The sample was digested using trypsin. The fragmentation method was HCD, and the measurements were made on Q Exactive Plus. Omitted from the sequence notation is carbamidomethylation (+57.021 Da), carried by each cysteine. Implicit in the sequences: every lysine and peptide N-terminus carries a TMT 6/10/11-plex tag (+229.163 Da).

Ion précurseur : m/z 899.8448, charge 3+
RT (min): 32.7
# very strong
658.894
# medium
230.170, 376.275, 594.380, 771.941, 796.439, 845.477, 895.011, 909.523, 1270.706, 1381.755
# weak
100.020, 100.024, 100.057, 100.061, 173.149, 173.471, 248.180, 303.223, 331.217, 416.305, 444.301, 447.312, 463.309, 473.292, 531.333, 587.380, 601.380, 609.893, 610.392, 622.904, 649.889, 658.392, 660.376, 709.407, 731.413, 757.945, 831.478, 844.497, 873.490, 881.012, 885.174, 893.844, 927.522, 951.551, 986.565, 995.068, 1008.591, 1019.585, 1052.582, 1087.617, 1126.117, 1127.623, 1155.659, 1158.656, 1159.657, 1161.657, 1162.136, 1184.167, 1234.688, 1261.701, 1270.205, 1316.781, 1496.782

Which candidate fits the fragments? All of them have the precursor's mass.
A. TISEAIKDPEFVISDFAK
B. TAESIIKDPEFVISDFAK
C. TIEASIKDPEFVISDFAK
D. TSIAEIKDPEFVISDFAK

A
How many b and y ions match? 30 for A, 26 for B, 28 for C and 27 for D.

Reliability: 99%
Annotation:
376.275	y1
447.312	y2
594.380	y3
709.407	y4
796.439	y5
909.523	y6
1008.591	y7
1155.659	y8
1381.755	y10
1496.782	y11
927.522	y12 2+
1019.585	y14 2+
1127.623	y16 2+
1184.167	y17 2+
331.217	b1
444.301	b2
531.333	b3
660.376	b4
731.413	b5
844.497	b6
601.380	b7 2+
1316.781	b8
658.894	b8 2+
771.941	b10 2+
845.477	b11 2+
895.011	b12 2+
951.551	b13 2+
995.068	b14 2+
1052.582	b15 2+
1126.117	b16 2+
649.889	b8-H2O 2+
303.223	a1
416.305	a2
893.844	prec-H2O 3+
473.292	internal KD
230.170	tag ion